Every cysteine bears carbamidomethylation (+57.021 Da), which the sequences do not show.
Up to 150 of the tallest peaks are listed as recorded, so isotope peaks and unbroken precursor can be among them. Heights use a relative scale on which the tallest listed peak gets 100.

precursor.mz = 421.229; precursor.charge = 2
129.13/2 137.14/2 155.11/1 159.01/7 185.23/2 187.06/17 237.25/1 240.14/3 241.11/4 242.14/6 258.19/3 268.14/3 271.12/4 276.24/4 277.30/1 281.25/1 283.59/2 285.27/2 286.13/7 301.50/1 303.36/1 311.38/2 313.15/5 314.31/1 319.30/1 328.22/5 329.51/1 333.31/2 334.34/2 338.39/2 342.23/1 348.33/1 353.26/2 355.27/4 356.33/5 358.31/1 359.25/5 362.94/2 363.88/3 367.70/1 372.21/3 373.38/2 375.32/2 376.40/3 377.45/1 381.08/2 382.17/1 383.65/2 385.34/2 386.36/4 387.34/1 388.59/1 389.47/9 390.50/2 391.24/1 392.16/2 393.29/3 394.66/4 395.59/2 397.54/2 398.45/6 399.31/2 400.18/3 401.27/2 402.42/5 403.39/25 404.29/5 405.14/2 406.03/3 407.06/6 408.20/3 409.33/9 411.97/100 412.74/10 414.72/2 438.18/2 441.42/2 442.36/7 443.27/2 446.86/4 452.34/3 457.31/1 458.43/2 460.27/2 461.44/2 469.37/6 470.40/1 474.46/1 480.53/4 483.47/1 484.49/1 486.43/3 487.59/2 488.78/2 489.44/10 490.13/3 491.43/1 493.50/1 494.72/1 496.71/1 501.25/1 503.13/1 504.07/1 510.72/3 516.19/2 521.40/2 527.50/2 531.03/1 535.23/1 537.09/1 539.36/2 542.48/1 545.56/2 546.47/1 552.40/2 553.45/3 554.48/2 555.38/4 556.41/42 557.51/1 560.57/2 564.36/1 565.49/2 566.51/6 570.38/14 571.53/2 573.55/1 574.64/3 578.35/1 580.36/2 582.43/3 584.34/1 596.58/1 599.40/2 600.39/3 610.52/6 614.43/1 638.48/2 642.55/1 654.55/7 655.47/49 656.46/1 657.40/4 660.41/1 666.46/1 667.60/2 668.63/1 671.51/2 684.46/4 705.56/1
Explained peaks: y1-H2O = 137.14; b2 = 187.06; y2 = 242.14; a3 = 258.19; b3-H2O = 268.14; b3 = 286.13; y3 = 355.27; b4 = 400.18; precursor-H2O 2+ = 411.97; y4 = 442.36; y4 iso1 = 443.27; y5 = 556.41; y5 iso1 = 557.51; b6 = 600.39; y6 = 655.47; y6 iso1 = 656.46
Best candidate: DAVNSISK[+8.0142]
Confidence: very strong
Modifications: a heavy SILAC label on K8
Molecular formula: C28[13C]6H60N8[15N]2O14
Calculated mass: 840.4432 Da
Cleavages seen: 5 of 7
Protein match: ATP-dependent Clp protease ATP-binding subunit ClpC (clpC, Q99W78)
Protein positions: 515-522
Neutral mass: 840.443 Da
Order not fixed by the main ion series: D1-A2, S7-K8

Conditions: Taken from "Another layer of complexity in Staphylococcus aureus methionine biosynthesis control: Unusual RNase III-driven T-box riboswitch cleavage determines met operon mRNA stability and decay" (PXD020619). The sample material stems from Staphylococcus aureus subsp. aureus str. Newman. The proteins underwent trypsin digestion. These are CID spectra. The fragment scans are low resolution (about ±0.5 m/z).